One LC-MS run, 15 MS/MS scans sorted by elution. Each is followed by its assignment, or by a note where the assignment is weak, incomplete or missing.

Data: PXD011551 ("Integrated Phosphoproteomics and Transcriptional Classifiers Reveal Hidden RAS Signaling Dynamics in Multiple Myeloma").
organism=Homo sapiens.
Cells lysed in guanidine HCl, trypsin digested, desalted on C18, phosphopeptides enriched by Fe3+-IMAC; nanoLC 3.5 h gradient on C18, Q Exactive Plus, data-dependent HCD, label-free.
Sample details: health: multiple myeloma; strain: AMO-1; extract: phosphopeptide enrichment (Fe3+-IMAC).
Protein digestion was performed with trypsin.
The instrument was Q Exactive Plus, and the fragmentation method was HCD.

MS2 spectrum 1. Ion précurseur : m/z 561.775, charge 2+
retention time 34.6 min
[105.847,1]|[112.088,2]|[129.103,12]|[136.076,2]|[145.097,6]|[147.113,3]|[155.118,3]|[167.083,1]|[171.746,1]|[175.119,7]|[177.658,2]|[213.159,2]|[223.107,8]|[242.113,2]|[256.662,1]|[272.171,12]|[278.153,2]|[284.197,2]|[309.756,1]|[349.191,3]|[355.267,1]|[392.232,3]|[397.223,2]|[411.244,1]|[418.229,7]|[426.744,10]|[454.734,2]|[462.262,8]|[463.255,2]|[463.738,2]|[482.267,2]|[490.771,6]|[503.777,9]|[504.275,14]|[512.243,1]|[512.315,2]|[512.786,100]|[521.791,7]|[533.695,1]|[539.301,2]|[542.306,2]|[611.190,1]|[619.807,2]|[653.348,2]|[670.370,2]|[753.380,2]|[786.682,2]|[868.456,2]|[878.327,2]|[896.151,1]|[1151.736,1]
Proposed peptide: unidentified

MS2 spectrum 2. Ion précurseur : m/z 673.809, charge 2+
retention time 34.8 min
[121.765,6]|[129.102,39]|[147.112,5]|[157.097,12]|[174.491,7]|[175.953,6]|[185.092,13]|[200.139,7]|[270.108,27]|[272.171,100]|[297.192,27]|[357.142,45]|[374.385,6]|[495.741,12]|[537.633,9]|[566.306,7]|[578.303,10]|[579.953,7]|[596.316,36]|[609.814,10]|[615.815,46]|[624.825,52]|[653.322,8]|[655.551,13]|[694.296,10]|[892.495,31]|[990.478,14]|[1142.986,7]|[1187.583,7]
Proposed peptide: SPGDPAKPASS(ph)PR 85%; or another sequence or form 15%
Matched intensity: 68%
Cleavages seen: 4 of 12
Protein: Holliday junction recognition protein (HJURP, Q8NCD3)
Position in protein: 201-213
Organism: Homo sapiens
Order not shown by the fragments: S1-P2, G3-D4, P5-K7, P8-S11, P12-R13
Matched peaks: 157.097 is a(2) | 185.092 is b(2) | 200.139 is internal AK | 270.108 is internal PGD | 272.171 is y(2) | 297.192 is internal PAK | 357.142 is b(4) | 495.741 is y(9) 2+ | 596.316 is y(6)-H3PO4 | 624.825 is parent-H3PO4 2+ | 653.322 is b(7) | 694.296 is y(6) | 892.495 is y(9)-H3PO4 | 990.478 is y(9)

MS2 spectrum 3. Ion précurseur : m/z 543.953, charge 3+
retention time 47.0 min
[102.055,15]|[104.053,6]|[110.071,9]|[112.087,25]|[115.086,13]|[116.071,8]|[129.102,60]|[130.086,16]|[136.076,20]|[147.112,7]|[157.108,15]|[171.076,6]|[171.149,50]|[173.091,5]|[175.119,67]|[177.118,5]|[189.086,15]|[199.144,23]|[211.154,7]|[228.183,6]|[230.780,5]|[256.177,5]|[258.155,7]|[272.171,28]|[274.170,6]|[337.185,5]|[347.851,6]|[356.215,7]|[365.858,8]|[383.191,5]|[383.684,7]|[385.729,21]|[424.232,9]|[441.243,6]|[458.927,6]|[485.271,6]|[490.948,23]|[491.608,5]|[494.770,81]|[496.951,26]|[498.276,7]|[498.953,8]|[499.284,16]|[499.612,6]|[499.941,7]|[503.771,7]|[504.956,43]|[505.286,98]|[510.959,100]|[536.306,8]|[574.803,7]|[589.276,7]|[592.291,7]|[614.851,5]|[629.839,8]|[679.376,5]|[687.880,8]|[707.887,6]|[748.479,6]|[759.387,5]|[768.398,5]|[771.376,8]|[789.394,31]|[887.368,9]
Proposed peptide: no reliable match

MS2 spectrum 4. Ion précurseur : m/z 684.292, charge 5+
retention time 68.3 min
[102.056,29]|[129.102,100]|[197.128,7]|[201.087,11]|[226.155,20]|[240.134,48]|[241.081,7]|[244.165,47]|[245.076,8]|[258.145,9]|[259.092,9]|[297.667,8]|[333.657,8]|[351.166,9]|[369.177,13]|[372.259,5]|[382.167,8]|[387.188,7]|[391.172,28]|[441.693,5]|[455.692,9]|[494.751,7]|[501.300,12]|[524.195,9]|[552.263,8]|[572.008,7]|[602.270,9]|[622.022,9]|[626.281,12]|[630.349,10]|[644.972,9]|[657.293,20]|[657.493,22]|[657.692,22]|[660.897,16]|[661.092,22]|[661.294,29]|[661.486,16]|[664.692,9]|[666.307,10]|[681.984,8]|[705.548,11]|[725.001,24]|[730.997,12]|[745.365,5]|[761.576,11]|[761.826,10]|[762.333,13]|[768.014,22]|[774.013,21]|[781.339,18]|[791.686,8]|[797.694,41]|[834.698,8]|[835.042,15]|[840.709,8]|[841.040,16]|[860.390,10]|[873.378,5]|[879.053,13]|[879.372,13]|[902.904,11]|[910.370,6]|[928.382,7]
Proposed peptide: unknown

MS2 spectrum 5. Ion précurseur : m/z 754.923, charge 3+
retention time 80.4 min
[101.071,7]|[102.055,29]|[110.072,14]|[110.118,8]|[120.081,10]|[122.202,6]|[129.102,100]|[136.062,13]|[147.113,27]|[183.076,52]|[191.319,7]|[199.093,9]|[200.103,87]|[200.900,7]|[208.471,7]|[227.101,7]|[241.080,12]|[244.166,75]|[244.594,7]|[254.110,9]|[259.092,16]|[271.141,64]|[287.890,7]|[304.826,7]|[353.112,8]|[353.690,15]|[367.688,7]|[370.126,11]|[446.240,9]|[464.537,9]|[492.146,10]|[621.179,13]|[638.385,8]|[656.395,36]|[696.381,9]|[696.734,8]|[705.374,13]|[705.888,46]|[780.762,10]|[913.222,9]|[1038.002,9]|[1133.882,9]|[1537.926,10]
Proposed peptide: unidentified

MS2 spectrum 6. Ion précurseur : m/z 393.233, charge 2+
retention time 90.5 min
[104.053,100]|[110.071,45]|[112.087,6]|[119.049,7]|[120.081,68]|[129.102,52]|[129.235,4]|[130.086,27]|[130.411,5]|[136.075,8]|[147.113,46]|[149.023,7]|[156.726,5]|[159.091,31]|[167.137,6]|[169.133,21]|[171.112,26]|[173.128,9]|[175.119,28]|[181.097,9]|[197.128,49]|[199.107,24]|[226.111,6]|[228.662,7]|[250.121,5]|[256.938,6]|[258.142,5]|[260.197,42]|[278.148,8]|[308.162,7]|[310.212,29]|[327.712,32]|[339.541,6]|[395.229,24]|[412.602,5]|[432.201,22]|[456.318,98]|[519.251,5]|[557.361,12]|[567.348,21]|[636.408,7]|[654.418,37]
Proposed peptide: MPTPVIK 90%
Matched intensity: 66%
Cleavages seen: 5 of 6
Protein: Fumarate hydratase, mitochondrial (FH, P07954)
Position in protein: 88-94
Organism: Homo sapiens
Order not shown by the fragments: P4-V5
Matched peaks: 104.053 is imm. M | 129.102 is y(1)-H2O | 130.086 is y(1)-NH3 | 147.113 is y(1) | 169.133 is internal PV-CO | 171.112 is internal PT-CO | 181.097 is internal PT-H2O | 197.128 is internal PV | 199.107 is internal PT | 228.662 is y(4) 2+ | 260.197 is y(2) | 310.212 is internal PVI | 327.712 is y(6) 2+ | 395.229 is internal PTPV | 456.318 is y(4) | 557.361 is y(5) | 636.408 is y(6)-H2O | 654.418 is y(6)

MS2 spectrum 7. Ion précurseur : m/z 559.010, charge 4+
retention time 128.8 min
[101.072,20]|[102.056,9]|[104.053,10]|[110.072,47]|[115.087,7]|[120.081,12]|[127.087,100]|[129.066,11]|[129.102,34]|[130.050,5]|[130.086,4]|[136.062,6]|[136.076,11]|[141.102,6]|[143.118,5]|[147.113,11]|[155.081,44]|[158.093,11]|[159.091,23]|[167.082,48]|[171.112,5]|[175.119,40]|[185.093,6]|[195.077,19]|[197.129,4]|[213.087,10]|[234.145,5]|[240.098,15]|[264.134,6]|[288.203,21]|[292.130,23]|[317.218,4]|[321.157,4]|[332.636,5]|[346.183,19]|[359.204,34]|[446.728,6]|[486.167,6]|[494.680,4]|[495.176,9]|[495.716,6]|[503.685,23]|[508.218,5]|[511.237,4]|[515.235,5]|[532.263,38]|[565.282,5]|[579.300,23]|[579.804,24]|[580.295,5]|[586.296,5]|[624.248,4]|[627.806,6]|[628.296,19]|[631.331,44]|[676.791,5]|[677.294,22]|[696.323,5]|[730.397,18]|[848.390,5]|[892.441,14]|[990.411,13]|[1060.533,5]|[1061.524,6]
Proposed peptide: HKS(ph)DNETNLQQQVVWGNR 60%; or HKSDNET(ph)NLQQQVVWGNR 30%
Too few site-determining ions to place the modification firmly.
Protein: C-myc promoter-binding protein (DENND4A, Q7Z401)
Position in protein: 1013-1030
Organism: Homo sapiens
Matched peaks, taking the likeliest candidate: 101.072 is imm. Q | 102.056 is imm. E | 110.072 is imm. H | 158.093 is y(1)-NH3 | 159.091 is imm. W | 175.119 is y(1) | 346.183 is y(3) | 494.680 is b(8)-H2O 2+ | 495.176 is b(8)-NH3 2+ | 503.685 is b(8) 2+ | 511.237 is b(9)-H3PO4 2+ | 515.235 is y(4)-NH3 | 532.263 is y(4) | 631.331 is y(5) | 730.397 is y(6)

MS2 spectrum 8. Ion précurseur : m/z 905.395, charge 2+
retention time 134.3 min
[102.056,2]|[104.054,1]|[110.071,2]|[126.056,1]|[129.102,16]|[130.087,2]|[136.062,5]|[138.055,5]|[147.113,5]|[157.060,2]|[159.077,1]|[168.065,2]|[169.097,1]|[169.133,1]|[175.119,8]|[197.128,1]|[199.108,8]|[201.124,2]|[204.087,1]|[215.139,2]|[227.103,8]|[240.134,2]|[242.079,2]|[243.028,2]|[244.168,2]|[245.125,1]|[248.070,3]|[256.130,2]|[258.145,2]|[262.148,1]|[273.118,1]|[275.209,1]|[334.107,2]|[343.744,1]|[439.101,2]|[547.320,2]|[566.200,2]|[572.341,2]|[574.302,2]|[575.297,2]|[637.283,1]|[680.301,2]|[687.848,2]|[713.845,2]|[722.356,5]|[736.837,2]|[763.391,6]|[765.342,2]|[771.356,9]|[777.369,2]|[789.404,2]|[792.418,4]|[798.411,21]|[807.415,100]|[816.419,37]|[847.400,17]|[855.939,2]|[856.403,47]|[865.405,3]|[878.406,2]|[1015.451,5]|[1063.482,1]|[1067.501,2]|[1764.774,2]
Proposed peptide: not identified

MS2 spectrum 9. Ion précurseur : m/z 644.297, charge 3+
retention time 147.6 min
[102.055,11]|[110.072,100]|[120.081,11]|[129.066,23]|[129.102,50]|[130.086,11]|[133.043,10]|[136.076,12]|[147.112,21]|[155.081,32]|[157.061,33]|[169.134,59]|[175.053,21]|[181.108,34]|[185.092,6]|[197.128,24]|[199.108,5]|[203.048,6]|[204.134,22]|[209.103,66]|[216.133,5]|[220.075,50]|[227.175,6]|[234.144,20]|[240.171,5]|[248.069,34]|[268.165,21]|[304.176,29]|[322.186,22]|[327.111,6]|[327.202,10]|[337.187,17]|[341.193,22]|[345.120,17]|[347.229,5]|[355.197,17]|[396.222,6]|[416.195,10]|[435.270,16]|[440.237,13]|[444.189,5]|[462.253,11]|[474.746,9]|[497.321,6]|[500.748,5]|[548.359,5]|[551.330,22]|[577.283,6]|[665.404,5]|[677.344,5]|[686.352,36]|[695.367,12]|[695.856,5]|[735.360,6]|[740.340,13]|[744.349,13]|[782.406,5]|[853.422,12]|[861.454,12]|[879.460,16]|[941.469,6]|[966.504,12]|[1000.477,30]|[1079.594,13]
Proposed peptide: C(cam)SPVPGLSSS(ph)PSGSPLHGK 55%; or C(cam)SPVPGLSS(ph)SPSGSPLHGK 20%; or C(cam)SPVPGLS(ph)SSPSGSPLHGK 20%
Too few site-determining ions to place the modification firmly.
Protein: BCAS3 microtubule associated cell migration factor (BCAS3, Q9H6U6)
Position in protein: 479-497
Organism: Homo sapiens
Matched peaks, taking the likeliest candidate: 110.072 is imm. H | 129.102 is y(1)-H2O | 130.086 is y(1)-NH3 | 133.043 is a(1) | 147.112 is y(1) | 204.134 is y(2) | 220.075 is a(2) | 248.069 is b(2) | 268.165 is internal PGL | 327.111 is b(3)-H2O | 341.193 is y(3) | 345.120 is b(3) | 355.197 is internal PGLS | 416.195 is a(4) | 440.237 is y(9) 2+ | 444.189 is b(4) | 474.746 is y(10)-H3PO4 2+ | 551.330 is y(5) | 695.367 is y(15)-H3PO4 2+ | 744.349 is y(15) 2+ | 782.406 is y(8) | 861.454 is y(9)-H2O | 879.460 is y(9)
Further peaks fit a co-eluting peptide: HALIIYDDLSK, charge 2, m/z 644.35; its peaks: 209.103 is b(2) | 234.144 is y(2) | 322.186 is b(3) | 347.229 is y(3) | 435.270 is b(4) | 462.253 is y(4) | 577.283 is y(5) | 740.340 is y(6) | 941.469 is b(8) | 1079.594 is y(9)

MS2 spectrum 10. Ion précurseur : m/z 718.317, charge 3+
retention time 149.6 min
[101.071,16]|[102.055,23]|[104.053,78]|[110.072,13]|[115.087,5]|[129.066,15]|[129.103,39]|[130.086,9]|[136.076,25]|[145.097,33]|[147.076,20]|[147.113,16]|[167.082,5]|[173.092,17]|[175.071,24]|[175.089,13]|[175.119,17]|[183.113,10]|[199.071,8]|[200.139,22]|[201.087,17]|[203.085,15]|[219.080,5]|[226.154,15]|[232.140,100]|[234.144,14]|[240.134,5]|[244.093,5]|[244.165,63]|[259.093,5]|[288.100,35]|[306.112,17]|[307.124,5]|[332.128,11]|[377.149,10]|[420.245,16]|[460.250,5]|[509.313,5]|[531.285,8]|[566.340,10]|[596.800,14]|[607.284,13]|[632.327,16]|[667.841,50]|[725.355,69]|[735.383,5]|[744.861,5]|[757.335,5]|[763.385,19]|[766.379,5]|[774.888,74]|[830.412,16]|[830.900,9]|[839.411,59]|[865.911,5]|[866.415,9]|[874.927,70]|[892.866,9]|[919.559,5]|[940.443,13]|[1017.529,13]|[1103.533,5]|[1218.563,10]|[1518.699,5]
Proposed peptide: not identified

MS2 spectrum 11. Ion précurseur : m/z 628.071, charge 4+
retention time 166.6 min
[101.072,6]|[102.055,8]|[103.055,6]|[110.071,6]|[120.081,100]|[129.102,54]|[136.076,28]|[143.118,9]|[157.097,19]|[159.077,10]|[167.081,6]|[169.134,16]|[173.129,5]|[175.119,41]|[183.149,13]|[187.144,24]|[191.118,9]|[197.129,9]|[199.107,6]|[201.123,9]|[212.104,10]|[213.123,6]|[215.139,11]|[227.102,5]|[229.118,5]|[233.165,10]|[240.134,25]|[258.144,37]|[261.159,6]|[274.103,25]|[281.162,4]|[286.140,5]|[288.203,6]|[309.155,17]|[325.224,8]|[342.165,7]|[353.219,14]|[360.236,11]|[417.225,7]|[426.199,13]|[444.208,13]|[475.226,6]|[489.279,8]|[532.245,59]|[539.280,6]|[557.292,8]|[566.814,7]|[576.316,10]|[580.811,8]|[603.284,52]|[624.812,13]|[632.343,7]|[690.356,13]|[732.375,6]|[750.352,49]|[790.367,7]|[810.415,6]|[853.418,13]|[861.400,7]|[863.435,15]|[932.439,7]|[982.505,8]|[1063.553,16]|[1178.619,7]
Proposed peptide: GVTIPYRPKPSSS(ph)PVIFAGGQDR 55%; or GVTIPYRPKPSS(ph)SPVIFAGGQDR 15%; or GVTIPYRPKPS(ph)SSPVIFAGGQDR 15%; or another sequence or form 15%
Too few site-determining ions to place the modification firmly.
Protein: Poly(rC)-binding protein 2 (PCBP2, Q15366)
Position in protein: 177-199
Organism: Homo sapiens
Matched peaks, taking the likeliest candidate: 101.072 is imm. Q | 120.081 is imm. F | 129.102 is a(2) | 136.076 is imm. Y | 157.097 is b(2) | 169.134 is internal PV-CO | 173.129 is internal VT-CO | 175.119 is y(1) | 187.144 is internal TI-CO | 197.129 is internal PV | 201.123 is internal VT | 215.139 is internal TI | 233.165 is internal IF-CO | 240.134 is b(3)-H2O | 258.144 is b(3) | 261.159 is internal IF | 353.219 is b(4)-H2O | 417.225 is internal PYR | 475.226 is y(4) | 532.245 is y(5) | 603.284 is y(6) | 750.352 is y(7) | 863.435 is y(8)

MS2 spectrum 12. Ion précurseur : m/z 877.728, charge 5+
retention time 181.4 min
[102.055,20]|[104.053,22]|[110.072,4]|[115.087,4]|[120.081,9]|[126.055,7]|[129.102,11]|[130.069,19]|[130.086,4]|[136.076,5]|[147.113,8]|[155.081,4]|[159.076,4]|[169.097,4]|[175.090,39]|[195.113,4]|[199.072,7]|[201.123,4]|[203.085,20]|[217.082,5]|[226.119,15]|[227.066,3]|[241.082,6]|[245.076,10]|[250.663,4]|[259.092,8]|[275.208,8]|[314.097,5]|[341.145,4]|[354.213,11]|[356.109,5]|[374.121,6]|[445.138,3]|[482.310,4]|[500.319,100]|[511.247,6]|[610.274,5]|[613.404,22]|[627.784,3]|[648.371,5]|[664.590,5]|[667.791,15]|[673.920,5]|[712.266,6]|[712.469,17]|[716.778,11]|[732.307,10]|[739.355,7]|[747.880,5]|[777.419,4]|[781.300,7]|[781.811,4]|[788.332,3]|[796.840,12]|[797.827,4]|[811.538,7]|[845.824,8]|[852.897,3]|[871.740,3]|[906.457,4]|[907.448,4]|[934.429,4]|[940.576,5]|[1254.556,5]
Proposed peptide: no confident match

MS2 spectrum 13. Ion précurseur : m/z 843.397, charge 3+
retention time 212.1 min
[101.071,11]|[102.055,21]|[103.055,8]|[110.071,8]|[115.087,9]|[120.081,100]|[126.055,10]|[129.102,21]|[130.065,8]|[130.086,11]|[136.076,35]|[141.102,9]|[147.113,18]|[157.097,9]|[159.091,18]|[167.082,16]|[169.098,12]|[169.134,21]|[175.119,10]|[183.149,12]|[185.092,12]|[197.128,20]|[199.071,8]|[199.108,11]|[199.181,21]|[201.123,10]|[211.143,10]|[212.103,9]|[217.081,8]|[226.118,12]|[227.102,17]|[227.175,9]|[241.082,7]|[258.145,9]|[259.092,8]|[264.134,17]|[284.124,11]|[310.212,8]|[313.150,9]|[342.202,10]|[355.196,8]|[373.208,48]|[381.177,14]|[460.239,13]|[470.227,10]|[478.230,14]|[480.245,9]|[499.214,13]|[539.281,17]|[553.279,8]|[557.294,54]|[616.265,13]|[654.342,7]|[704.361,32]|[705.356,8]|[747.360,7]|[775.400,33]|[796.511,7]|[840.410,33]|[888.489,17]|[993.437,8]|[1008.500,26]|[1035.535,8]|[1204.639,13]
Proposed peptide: no peptide assigned

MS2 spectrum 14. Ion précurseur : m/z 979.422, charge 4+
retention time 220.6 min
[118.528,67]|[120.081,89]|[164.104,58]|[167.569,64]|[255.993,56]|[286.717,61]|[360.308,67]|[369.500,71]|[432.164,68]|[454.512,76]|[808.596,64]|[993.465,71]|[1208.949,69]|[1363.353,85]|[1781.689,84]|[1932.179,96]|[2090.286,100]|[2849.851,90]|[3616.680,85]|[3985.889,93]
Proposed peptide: not identified

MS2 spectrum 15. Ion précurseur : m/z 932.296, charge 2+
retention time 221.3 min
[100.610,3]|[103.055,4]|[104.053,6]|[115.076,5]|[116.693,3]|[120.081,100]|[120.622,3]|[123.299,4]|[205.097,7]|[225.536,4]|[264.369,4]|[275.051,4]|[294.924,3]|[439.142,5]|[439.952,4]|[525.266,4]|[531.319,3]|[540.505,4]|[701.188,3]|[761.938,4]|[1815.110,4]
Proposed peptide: no peptide assigned